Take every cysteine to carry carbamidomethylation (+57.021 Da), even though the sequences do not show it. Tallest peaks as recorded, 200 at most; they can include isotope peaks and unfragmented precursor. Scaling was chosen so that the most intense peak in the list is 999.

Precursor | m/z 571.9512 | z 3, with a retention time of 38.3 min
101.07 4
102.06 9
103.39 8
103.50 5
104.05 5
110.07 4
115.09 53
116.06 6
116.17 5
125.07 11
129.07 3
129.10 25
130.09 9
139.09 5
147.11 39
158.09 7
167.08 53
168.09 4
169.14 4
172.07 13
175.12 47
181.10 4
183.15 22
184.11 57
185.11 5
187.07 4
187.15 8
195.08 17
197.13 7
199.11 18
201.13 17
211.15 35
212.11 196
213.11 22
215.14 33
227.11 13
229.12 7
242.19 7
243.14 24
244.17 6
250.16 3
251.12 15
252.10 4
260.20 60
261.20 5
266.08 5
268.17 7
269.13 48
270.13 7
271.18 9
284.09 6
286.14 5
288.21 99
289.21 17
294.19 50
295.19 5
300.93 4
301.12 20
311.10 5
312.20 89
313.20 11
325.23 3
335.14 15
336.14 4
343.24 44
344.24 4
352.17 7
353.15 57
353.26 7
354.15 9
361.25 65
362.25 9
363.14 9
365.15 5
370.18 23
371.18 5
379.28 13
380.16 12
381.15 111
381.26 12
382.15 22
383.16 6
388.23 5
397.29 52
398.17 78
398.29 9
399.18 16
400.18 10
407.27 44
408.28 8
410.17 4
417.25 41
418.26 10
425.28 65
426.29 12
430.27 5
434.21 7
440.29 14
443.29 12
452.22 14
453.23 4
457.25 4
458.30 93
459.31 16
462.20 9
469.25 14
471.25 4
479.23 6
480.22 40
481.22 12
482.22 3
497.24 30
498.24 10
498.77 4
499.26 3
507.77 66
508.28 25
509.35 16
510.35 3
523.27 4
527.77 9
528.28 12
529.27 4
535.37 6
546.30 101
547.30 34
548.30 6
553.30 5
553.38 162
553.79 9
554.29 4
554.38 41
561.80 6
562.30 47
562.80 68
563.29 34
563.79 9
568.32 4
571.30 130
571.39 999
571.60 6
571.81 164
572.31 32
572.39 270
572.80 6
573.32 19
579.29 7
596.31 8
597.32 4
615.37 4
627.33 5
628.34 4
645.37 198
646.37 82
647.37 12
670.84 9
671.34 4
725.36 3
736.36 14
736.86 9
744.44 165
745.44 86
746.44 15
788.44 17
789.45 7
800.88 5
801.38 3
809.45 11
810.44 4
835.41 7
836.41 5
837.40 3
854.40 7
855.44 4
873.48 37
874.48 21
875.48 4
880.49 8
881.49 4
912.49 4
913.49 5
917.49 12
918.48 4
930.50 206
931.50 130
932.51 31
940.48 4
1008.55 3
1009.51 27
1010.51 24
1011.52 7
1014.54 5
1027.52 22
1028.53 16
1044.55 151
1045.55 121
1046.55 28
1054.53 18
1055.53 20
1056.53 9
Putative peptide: IEMSMNQAGHNIAAAR 90%
Modifications: none
Calculated monoisotopic mass: 1712.8087 Da
Precursor mass error: +13.5 ppm
Backbone bonds with an ion: 10 of 15
Order taken from the database: S4-M5, G9-H10, N11-I12
Identified fragments: Q immonium (101.07), E immonium (102.06), M immonium (104.05), H immonium (110.07), y1-NH3 (158.09), y1 (175.12), a2 (215.14), b2 (243.14), y4 (388.23), y11(2+) (561.80), y6 (615.37), y13(2+) (670.84), y13(2+) 13C (671.34), y14(2+) (736.36), y14(2+) 13C (736.86), y15(2+) (800.88), y15(2+) 13C (801.38), y8 (809.45), y9 (880.49), y9 13C (881.49), y10 (1008.55)

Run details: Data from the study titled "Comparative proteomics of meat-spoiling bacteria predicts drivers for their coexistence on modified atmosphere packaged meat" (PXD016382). Recorded for this sample: material: bacterial cells; medium: meat simulation medium; time: exponential growth phase. Digestion protease: trypsin. Peptides were fragmented with HCD and the spectra were recorded on Q Exactive HF-X.